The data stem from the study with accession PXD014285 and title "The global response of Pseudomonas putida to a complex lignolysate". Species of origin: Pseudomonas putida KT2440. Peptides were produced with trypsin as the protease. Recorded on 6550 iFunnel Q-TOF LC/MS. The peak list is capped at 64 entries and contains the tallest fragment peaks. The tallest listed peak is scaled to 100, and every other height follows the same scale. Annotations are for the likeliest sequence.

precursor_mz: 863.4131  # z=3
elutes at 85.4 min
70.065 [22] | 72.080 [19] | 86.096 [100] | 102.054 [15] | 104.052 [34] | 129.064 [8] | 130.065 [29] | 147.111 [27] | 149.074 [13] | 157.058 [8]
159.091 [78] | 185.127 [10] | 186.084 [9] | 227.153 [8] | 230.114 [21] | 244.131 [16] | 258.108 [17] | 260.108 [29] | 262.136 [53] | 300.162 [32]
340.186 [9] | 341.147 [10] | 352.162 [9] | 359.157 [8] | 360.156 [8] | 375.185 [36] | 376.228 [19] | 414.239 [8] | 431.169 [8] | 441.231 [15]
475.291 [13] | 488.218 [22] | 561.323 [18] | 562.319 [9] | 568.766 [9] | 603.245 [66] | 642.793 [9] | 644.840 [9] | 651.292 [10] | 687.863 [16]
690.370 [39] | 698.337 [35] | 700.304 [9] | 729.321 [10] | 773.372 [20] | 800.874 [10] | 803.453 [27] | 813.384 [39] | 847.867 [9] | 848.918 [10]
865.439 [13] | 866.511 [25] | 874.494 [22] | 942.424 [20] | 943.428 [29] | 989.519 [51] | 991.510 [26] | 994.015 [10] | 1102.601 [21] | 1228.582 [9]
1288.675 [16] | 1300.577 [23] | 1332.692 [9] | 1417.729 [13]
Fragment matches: 70.065 (Imm-P); 72.080 (Imm-V); 86.096 (Imm-L/I); 102.054 (Imm-E); 104.052 (Imm-M); 147.111 (y1); 159.091 (Imm-W); 230.114 (int(TQ)); 244.131 (y2-H2O); 258.108 (int(QE)); 260.108 (b2); 262.136 (y2); 340.186 (int(PIE)); 341.147 (int(ETQ-H2O)); 359.157 (int(ETQ)); 488.218 (b4); 561.323 (y5); 603.245 (b5); 644.840 (y11^2+); 690.370 (y6); 698.337 (int(PIETQE)); 700.304 (b6); 803.453 (y7); 813.384 (b7); 874.494 (y8); 942.424 (b8); 989.519 (y9); 1102.601 (y10); 1288.675 (y11); 1300.577 (b11); 1417.729 (y12)
Interpretation: MQDLDPIETQEWLDALESVLDK - 0.99
Elemental formula: C113H178N26O41S
Precursor error: -7.3 ppm
Bonds covered: 16 of 21
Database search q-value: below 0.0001
Protein match: Pyruvate dehydrogenase E1 component (aceE, Q88QZ5)
Location: 1-22
Neutral mass: 2587.217 Da